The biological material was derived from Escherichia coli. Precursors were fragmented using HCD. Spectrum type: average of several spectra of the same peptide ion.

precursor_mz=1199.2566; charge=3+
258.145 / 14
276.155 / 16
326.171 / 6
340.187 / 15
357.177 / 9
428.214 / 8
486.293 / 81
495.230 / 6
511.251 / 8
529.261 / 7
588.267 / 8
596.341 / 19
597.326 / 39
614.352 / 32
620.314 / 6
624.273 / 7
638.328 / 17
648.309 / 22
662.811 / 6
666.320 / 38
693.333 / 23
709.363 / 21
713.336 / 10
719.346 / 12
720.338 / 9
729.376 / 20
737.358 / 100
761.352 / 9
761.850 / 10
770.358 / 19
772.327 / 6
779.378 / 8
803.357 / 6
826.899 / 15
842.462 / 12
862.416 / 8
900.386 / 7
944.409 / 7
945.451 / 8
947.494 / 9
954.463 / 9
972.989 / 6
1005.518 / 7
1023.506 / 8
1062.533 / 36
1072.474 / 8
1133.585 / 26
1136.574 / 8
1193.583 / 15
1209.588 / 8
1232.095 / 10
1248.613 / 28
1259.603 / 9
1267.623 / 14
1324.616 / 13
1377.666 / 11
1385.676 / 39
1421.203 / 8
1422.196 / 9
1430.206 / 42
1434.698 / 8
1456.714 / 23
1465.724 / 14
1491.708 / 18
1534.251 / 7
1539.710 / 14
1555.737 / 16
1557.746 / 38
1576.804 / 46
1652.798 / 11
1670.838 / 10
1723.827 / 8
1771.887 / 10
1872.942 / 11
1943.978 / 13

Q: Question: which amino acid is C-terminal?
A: Residue: lysine (K).

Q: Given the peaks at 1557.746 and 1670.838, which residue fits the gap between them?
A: Spacing 113.092 -> leucine or isoleucine (L/I), residue mass 113.084.

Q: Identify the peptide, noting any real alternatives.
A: IENATHAPLDFDTNIATTITAHDAGYIDQPLEK (99%)

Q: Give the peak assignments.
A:
y2-H2O	258.145
y2	276.155
internal PLD	326.171
internal PLE	340.187
b3	357.177
b4	428.214
y4	486.293
b5-H2O	511.251
b5	529.261
internal PLDFD	588.267
y5-H2O	596.341
y5-NH3	597.326
y5	614.352
a6	638.328
b6-H2O	648.309
b12(2+)	662.811
b6	666.320
y12(2+)	693.333
a7	709.363
b13(2+)	713.336
b7-H2O	719.346
b7-NH3	720.338
y6	729.376
b7	737.358
b14-H2O(2+)	761.352
b14-NH3(2+)	761.850
b14(2+)	770.358
y14(2+)	779.378
b15(2+)	826.899
y7	842.462
b16(2+)	862.416
b9	947.494
b18-H2O(2+)	954.463
y8	1005.518
y10	1133.585
y21(2+)	1136.574
p-NH3(3+)	1193.583
b11	1209.588
b23(2+)	1232.095
y11	1248.613
b12	1324.616
y12	1385.676
y26-H2O(2+)	1421.203
y26(2+)	1430.206
y13	1456.714
y27(2+)	1465.724
b28(2+)	1491.708
y28(2+)	1534.251
b14	1539.710
b29(2+)	1555.737
y14	1557.746
b15	1652.798
y15	1670.838
b16	1723.827
y16	1771.887
y17	1872.942
y18	1943.978